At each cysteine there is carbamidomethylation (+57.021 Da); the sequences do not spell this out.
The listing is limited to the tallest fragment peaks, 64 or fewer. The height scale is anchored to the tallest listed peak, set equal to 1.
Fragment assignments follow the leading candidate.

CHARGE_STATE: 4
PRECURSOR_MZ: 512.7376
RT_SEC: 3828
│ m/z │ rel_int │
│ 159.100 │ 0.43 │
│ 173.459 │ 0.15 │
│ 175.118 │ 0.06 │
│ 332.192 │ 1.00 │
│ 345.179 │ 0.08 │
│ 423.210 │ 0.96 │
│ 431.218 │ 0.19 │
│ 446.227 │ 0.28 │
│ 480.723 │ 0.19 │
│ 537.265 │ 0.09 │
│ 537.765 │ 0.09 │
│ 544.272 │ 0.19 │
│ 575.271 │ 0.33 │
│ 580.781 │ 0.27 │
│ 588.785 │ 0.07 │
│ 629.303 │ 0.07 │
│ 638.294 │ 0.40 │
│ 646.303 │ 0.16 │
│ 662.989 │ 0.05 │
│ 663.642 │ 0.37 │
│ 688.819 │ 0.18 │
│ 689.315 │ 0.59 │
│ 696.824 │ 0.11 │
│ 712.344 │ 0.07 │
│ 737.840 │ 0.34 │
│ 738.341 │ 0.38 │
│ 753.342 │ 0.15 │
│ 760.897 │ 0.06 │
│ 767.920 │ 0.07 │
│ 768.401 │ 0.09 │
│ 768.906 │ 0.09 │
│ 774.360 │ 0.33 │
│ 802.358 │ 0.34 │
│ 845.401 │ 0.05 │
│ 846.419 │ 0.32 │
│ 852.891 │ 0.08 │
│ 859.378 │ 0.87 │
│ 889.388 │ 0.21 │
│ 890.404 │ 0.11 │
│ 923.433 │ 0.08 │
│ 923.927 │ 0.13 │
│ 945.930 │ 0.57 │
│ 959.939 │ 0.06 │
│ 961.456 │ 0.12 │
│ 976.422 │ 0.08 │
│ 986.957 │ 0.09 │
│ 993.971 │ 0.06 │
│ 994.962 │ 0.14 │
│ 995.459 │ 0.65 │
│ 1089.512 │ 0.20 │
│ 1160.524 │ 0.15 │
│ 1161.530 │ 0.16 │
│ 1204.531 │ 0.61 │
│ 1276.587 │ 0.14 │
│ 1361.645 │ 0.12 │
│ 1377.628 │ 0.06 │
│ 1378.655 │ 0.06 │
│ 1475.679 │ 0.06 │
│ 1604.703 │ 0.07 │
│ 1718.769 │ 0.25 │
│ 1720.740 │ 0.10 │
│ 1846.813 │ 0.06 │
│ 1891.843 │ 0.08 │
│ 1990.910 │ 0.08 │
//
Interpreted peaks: 175.118: y1; 159.100: z1; 345.179: z2; 446.227: z3; 575.271: z4; 689.315: z5; 423.210: z6++; 480.723: z7++; 537.265: z8++; 580.781: z9++; 638.294: z10++; 688.819: z11++; 753.342: z12++; 859.378: z14++; 923.433: z15++; 332.192: c3; 544.272: c5; 774.360: c7; 889.388: c8; 976.422: c9; 1089.512: c10; 1204.531: c11; 737.840: c13++; 802.358: c14++; 852.891: c15++; 945.930: c16++; 846.419: z6+H; 1276.587: z10+H; 1718.769: z14+H; 537.765: z8++ 13C; 738.341: c13++ 13C; 923.927: z15++ 13C
Proposed sequence: EGKDPETDSLDRNETWR 0.99
Mass error: -1.5 ppm; Protein: Dual specificity phosphatase 3 (vaccinia virus phosphatase VH1-related) (Dusp3, H3BKD1); Protein positions: 87-103; Species: Mus musculus; Precursor neutral mass: 2046.921 Da

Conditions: organism=Mus musculus. Enzyme used for proteolysis: trypsin. MS2 spectra: ETD, acquired on LTQ Orbitrap Elite.